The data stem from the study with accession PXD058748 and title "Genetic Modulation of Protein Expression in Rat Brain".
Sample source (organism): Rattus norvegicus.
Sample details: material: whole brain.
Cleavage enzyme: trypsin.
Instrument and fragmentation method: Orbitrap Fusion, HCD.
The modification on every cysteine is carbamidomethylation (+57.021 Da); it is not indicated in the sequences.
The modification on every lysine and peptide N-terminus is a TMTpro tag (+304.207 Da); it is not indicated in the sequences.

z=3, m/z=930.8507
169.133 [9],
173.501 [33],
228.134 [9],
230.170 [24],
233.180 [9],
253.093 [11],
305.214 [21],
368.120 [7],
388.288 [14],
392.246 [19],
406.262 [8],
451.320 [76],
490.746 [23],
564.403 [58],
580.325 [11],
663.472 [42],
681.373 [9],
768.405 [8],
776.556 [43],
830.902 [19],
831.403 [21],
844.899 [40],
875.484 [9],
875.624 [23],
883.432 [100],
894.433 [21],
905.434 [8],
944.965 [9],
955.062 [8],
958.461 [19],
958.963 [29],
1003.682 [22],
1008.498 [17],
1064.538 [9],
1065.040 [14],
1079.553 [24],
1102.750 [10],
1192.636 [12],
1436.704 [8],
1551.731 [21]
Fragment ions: {"internal VQ": 228.134, "internal DH": 253.093, "intact tag": 305.214, "internal DDH": 368.120, "b1": 392.246, "y1": 451.320, "y2": 564.403, "b3": 580.325, "y3": 663.472, "b4": 681.373, "b5": 768.405, "y4": 776.556, "b13²⁺": 844.899, "y5": 875.624, "b6": 883.432, "b14²⁺": 894.433, "b15²⁺": 958.461, "b15²⁺+i": 958.963, "y6": 1003.682, "b17²⁺": 1064.538, "b17²⁺+i": 1065.040, "b8": 1079.553, "y7": 1102.750, "b9": 1192.636, "b11": 1436.704, "b12": 1551.731}
Best hit: STSTSDPVIEDDHVQVLVLK - confident
Elemental formula: C110[13C]14H206N26[15N]4O41
Error: -0.2 ppm
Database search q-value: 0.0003
Measured neutral mass: 2789.530 Da
Residues the ladder does not order: T2-S3, P7-V8, E10-D11